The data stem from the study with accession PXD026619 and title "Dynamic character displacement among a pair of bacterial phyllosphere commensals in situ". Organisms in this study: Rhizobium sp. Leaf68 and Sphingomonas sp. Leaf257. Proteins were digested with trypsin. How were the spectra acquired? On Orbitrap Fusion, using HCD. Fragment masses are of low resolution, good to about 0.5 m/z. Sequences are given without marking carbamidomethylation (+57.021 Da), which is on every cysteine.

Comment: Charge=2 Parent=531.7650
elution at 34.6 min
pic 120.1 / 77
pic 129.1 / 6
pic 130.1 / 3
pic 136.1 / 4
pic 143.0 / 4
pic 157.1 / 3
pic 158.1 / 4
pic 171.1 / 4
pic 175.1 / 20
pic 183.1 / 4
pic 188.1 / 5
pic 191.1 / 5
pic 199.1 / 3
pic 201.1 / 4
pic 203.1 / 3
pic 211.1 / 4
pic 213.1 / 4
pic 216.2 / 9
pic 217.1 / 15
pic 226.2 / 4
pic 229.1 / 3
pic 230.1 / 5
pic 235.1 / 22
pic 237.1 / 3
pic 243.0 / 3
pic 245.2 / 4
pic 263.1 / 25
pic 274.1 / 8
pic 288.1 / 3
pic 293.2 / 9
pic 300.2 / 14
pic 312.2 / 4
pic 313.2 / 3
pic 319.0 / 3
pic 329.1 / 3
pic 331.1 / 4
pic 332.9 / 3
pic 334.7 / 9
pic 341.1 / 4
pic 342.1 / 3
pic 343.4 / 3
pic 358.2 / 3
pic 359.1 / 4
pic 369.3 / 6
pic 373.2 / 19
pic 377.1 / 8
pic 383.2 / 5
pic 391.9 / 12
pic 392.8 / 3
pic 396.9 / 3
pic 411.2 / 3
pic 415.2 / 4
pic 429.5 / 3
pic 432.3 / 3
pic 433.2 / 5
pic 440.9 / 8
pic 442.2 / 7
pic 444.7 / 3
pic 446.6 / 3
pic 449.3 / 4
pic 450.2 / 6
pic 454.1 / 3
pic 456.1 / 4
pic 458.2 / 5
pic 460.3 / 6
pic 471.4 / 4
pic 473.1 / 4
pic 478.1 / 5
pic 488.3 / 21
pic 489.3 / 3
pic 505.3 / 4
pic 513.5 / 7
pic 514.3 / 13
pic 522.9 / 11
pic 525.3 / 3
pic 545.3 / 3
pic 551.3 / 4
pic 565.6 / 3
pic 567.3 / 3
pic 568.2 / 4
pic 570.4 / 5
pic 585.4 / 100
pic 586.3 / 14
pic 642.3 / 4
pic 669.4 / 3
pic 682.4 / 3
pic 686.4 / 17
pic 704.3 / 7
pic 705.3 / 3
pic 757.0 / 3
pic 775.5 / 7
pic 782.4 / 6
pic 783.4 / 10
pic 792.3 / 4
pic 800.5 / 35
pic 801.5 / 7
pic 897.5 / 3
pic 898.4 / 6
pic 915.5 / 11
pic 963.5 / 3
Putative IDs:
* FDNTPDVVR	99%
Mods: none | Chemical formula: C46H71N13O16 | Theoretical neutral mass: 1061.5142 Da | Precursor error: +1.2 ppm | Matched intensity: 50% | Backbone bonds with an ion: 8 of 8 | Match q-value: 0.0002 | Observed mass: 1061.515 Da | Residues whose order the peaks leave open: none
Assigned peaks: 157.1: y1-18 | 158.1: y1-17 | 175.1: y1 | 235.1: a2 | 263.1: b2 | 274.1: y2 | 293.2: y5(2+) | 334.7: y6-18(2+) | 359.1: b3-18 | 373.2: y3 | 377.1: b3 | 391.9: y7-18(2+) | 478.1: b4 | 488.3: y4 | 489.3: y4+i | 522.9: prec-18(2+) | 567.3: y5-18 | 585.4: y5 | 586.3: y5+i | 686.4: y6 | 782.4: y7-18 | 783.4: y7-17 | 800.5: y7 | 801.5: y7+i | 898.4: y8-17 | 915.5: y8